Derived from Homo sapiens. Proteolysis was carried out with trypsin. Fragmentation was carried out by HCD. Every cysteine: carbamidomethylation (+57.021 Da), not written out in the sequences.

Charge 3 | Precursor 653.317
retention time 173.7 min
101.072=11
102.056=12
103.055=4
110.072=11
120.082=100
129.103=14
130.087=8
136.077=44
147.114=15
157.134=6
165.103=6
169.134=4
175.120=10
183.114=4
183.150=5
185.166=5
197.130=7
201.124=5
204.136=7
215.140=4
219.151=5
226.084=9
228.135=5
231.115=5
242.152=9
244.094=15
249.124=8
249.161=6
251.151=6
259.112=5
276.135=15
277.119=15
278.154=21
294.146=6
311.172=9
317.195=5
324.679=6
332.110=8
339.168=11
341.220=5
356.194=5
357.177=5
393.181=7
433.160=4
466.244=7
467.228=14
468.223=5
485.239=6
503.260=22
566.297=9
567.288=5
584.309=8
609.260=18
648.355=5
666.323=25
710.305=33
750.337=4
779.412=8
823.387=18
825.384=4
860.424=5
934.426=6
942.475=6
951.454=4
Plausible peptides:
* ENIQVFEFQLTSEDMK - 0.99
Formula: C86H132N20O30S; Calculated mass: 1956.9139 Da; Matched intensity: 64%; From protein: Aldo-keto reductase family 1 member C4 (AKR1C4, P17516); Residues: 279-294; Precursor neutral mass: 1956.929 Da
Fragment ions:
  147.114 y1+
  278.154 y2+
  393.181 y3+
  609.260 y5+
  710.305 y6+
  823.387 y7+
  951.454 y8+
  244.094 b2+
  357.177 b3+
  485.239 b4+
  584.309 b5+
  860.424 b7+
  129.103 y1-H2O+
  130.087 y1-NH3+
  934.426 y8-NH3+
  226.084 b2-H2O+
  339.168 b3-H2O+
  467.228 b4-H2O+
  566.297 b5-H2O+
  567.288 b5-NH3+
  102.056 a1+
  197.130 int(LT-H2O)
  215.140 int(LT)
  228.135 int(NI)
  242.152 int(IQ)
  249.124 int(FE-CO)
  276.135 int(FQ)
  277.119 int(FE)
  332.110 int(SED)
  341.220 int(IQV)
  356.194 int(NIQ)
  433.160 int(TSED)
  101.072 immonium Q
  120.082 immonium F